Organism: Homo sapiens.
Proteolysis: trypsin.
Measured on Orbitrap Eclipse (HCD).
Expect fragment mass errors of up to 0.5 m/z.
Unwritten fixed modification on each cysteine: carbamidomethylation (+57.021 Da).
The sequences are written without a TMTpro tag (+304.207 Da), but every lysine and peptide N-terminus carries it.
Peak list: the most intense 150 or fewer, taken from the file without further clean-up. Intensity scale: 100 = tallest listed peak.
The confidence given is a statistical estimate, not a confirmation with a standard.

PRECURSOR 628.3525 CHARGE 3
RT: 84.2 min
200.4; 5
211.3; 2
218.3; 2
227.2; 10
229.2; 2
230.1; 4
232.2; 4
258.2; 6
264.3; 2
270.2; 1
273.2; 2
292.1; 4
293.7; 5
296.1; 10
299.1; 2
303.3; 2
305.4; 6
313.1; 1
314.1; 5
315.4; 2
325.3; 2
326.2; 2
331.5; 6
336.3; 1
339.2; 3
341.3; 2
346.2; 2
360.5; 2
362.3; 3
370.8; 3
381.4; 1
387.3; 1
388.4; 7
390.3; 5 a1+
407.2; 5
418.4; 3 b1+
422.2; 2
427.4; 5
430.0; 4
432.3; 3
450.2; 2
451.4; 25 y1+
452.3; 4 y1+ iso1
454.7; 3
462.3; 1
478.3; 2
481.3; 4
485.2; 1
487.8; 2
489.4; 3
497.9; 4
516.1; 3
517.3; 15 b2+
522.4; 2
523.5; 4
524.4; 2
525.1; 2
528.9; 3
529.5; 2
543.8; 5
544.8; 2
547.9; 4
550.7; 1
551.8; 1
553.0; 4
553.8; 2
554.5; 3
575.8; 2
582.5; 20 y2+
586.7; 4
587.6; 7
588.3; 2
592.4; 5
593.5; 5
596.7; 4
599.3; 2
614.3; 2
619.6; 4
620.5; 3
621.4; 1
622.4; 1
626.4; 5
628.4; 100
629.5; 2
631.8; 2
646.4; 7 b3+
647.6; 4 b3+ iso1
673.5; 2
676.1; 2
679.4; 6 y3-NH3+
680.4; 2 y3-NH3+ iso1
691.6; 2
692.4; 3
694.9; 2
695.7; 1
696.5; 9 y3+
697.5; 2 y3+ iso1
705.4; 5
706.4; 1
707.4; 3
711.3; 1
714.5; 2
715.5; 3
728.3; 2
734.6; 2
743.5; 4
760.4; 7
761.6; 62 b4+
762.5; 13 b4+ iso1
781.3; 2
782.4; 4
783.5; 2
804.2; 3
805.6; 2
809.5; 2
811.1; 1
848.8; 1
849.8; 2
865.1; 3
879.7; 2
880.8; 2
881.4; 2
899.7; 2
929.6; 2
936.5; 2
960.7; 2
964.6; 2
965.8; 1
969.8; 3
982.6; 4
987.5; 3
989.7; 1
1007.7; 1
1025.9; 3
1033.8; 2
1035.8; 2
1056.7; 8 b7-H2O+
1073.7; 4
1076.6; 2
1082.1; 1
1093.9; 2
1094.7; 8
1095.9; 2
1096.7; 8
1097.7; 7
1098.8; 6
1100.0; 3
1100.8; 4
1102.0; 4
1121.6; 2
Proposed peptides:
#1 IVEDPESLNMK: 99%
Precursor error: -0.5 ppm
Observed mass: 1882.036 Da
Stretches of unproven order: P5-L8